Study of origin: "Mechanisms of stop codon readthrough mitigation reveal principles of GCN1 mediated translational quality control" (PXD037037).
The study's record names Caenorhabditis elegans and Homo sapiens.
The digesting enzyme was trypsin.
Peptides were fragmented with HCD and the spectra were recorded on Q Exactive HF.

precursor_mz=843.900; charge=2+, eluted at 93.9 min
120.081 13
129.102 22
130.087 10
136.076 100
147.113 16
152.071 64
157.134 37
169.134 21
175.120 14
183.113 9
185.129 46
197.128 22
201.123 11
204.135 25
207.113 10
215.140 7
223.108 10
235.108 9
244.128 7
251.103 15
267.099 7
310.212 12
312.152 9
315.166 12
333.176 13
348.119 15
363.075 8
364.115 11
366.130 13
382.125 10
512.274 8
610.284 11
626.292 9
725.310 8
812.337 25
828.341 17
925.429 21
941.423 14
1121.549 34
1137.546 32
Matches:
- LAYSDP(ox)VLSDNYEGK, probability 0.65
Precursor neutral mass: 1685.785 Da
Peak annotations: y1-H2O (129.102); y1-NH3 (130.087); Y immonium (136.076); y1 (147.113); a2 (157.134); int(LS-H2O) (183.113); b2 (185.129); int(LS) (201.123); y2 (204.135); int(AY-CO) (207.113); int(YS-CO) (223.108); int(AY) (235.108); int(YS) (251.103); y3-H2O (315.166); y3 (333.176); int(YSD-H2O) (348.119); int(YSD) (366.130); y5 (610.284); y6 (725.310); y7 (812.337); y8 (925.429); y10 (1137.546)